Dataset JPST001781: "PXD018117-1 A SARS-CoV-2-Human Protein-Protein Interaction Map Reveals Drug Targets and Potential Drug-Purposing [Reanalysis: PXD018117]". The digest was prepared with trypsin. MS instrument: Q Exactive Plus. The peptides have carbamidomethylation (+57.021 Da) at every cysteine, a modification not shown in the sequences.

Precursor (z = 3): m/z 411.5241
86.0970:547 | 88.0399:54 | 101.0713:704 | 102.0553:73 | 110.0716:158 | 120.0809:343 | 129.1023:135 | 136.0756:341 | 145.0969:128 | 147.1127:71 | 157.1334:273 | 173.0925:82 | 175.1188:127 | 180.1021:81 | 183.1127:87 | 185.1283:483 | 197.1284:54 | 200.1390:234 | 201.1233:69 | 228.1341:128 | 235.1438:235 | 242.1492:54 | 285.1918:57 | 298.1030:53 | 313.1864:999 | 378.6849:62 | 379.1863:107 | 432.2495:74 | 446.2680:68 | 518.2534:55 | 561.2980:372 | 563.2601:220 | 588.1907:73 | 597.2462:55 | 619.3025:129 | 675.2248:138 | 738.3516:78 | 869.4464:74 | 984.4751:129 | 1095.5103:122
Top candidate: M[+15.9949]TDLHTDVER
Match confidence: 99%
Competing matches: none in contention
PTMs: oxidation on M1
Molecular formula: C49H81N15O20S
Error: +0.1 ppm
Intensity explained: 20%
Cleavages seen: 6 of 9
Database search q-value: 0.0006
Residues whose order the peaks leave open: M1-T2, D7-E9
Labelled peaks:
86.0970:547 = L/I immonium | 88.0399:54 = D immonium | 101.0713:704 = ? | 102.0553:73 = E immonium | 110.0716:158 = H immonium | 120.0809:343 = ? | 129.1023:135 = ? | 136.0756:341 = ? | 145.0969:128 = ? | 147.1127:71 = ? | 157.1334:273 = ? | 173.0925:82 = ? | 175.1188:127 = y1 | 180.1021:81 = ? | 183.1127:87 = ? | 185.1283:483 = ? | 197.1284:54 = ? | 200.1390:234 = ? | 201.1233:69 = ? | 228.1341:128 = ? | 235.1438:235 = ? | 242.1492:54 = ? | 285.1918:57 = ? | 298.1030:53 = ? | 313.1864:999 = ? | 378.6849:62 = y6 2+ | 379.1863:107 = ? | 432.2495:74 = ? | 446.2680:68 = ? | 518.2534:55 = y4 | 561.2980:372 = ? | 563.2601:220 = ? | 588.1907:73 = ? | 597.2462:55 = ? | 619.3025:129 = y5 | 675.2248:138 = ? | 738.3516:78 = y6-H2O | 869.4464:74 = y7 | 984.4751:129 = y8 | 1095.5103:122 = ?